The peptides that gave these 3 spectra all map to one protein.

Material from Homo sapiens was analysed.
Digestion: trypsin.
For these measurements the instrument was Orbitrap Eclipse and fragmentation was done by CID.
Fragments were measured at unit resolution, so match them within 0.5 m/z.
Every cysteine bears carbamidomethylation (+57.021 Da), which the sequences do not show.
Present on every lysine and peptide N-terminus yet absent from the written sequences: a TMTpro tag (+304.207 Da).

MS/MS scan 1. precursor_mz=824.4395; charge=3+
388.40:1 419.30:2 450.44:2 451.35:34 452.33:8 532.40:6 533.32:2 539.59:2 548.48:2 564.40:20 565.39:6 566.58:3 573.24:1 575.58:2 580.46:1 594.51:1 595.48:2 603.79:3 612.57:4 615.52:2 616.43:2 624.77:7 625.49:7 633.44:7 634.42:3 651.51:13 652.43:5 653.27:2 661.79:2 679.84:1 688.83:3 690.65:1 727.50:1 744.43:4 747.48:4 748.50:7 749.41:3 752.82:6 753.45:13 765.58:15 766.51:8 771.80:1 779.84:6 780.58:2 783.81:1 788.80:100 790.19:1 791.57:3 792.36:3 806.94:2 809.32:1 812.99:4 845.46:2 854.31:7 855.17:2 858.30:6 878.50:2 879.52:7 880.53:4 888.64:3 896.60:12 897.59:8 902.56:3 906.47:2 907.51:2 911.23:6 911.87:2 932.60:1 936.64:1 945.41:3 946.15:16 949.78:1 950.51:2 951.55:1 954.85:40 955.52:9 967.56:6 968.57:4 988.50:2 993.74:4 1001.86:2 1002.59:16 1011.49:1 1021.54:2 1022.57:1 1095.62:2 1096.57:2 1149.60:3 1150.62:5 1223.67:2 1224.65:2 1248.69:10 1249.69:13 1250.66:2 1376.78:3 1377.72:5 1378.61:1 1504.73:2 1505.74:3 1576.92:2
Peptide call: NITGTDDQVQQAMNSLK [0.99]
Fragment assignments:
451.35	y1
564.40	y2
651.51	y3
765.58	y4
896.60	y5
967.56	y6
1095.62	y7
1223.67	y8
612.57	y8^2
419.30	b1
532.40	b2
791.57	b5
906.47	b6
1149.60	b8
1248.69	b9
1376.78	b10
1504.73	b11
788.80	b12^2
954.85	b15^2
747.48	y4-18
748.50	y4-17
879.52	y5-17
452.33	y1 isotope
533.32	b2 isotope
565.39	y2 isotope
652.43	y3 isotope
749.41	y4-17 isotope
766.51	y4 isotope
880.53	y5-17 isotope
897.59	y5 isotope
907.51	b6 isotope
968.57	y6 isotope
1224.65	y8 isotope

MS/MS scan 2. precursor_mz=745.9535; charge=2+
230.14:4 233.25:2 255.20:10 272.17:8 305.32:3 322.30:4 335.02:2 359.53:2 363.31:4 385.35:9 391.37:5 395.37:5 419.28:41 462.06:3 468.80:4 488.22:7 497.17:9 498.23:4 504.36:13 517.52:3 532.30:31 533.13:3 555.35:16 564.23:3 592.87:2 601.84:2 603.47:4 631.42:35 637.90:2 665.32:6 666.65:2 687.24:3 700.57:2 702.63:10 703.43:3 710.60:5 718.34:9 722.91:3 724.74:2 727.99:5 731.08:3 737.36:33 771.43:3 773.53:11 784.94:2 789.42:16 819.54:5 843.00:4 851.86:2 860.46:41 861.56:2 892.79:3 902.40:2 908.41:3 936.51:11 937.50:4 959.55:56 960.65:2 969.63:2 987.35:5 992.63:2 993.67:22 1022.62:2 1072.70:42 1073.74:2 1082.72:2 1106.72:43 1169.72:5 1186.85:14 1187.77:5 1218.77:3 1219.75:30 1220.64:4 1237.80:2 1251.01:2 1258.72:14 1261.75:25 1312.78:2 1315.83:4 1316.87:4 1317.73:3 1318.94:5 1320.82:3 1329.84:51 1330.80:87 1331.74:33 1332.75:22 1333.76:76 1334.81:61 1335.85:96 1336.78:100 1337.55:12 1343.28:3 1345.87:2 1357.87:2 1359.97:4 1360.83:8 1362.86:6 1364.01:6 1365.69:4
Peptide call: NIVSAFGIIPR [0.99]
Fragment assignments:
272.17	y2
385.35	y3
555.35	y5
702.63	y6
773.53	y7
860.46	y8
959.55	y9
1072.70	y10
419.28	b1
532.30	b2
631.42	b3
718.34	b4
789.42	b5
936.51	b6
993.67	b7
1106.72	b8
1219.75	b9
1316.87	b10
255.20	y2-17
700.57	b4-18
771.43	b5-18
391.37	a1
504.36	a2
603.47	a3
737.36	parent-18^2
533.13	b2 isotope
703.43	y6 isotope
861.56	y8 isotope
937.50	b6 isotope
960.65	y9 isotope
1073.74	y10 isotope
1220.64	b9 isotope
1317.73	b10 isotope

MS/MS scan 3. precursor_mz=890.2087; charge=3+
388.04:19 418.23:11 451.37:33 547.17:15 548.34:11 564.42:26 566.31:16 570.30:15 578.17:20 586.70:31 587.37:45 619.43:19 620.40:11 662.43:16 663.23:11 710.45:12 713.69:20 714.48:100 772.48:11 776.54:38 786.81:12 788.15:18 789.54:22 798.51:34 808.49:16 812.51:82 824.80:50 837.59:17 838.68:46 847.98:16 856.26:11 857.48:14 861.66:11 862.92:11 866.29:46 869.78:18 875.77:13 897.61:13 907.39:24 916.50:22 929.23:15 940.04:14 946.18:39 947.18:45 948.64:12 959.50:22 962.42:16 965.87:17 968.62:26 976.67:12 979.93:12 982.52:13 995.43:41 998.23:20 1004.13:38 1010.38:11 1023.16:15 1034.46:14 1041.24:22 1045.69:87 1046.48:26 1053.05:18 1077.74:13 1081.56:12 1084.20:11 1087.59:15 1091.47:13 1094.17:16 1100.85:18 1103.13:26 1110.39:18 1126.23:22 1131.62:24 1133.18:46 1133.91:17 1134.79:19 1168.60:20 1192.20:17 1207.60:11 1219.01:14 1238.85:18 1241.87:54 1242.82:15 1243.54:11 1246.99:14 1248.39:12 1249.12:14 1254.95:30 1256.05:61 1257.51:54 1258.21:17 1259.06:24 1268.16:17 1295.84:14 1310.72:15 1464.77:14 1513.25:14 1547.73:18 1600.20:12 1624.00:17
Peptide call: IEDYGLKPVPGDLVLK [0.99]
Fragment assignments:
451.37	y1
564.42	y2
776.54	y4
948.64	y6
1045.69	y7
1241.87	y9
837.59	y10^2
1126.23	y15^2
418.23	b1
662.43	b3
714.48	b7^2
1624.00	b9
812.51	b9^2
947.18	b12^2
1100.85	b15-18^2
995.43	b6 or y13-18^2
1242.82	y9 isotope

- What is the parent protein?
  Pseudouridylate synthase 7 homolog (PUS7, Q96PZ0).

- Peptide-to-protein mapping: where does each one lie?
  NITGTDDQVQQAMNSLK (351-367), NIVSAFGIIPR (459-469), IEDYGLKPVPGDLVLK (492-507).

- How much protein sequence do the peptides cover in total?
  They cover 44 of 661 residues (7%).